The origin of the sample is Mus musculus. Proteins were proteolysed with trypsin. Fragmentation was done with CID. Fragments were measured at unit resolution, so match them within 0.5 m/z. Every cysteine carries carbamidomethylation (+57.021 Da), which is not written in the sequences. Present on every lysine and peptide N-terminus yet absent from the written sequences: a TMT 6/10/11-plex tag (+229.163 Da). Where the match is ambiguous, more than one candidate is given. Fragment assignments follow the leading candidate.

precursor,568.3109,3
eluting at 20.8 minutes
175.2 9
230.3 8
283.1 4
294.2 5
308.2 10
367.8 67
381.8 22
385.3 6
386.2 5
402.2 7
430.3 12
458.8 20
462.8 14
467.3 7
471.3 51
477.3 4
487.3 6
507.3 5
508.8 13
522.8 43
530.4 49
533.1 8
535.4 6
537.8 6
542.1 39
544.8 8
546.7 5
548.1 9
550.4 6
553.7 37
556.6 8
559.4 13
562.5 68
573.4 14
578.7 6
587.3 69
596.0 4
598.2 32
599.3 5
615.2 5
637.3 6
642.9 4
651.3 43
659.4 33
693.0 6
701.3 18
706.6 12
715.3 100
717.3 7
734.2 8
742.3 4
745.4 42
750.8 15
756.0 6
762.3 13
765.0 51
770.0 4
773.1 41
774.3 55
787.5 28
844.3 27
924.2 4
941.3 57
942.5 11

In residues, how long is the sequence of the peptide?
It contains 12 residues.

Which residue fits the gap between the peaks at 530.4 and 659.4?
The gap comes to 129.0. The residue that fits is glutamate (E), residue mass 129.0.

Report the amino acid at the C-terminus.
R, arginine.

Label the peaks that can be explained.
b10++ = 715.3 | b8++ or a3 = 587.3 | prec-H2O+++ = 562.5 | b11++ = 765.0 | y8++ = 471.3 | y4 = 530.4 | b9++ = 651.3 | b7++ = 522.8 | y5 = 659.4 | y6 = 787.5 | b4++ = 381.8 | b6++ = 458.8 | b10-H2O++ = 706.6 | b5++ = 430.3 | b3++ = 308.2 | y1 = 175.2 | y9++ = 544.8 | y3 = 402.2 | b2 = 487.3 | b11-H2O++ = 756.0

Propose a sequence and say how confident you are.
RTQFPGQEQQVR
Chance of being right: 99%
Other contenders: -

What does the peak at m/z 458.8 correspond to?
The peak at m/z 458.8 is b6++: the first 6 residues (RTQFPG), charge 2+.

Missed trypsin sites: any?
1 altogether: after R1.

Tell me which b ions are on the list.
b2, b3, b4, b5, b6, b7, b9, b10 and b11.

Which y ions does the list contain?
y1, y3, y4, y5, y6, y8 and y9.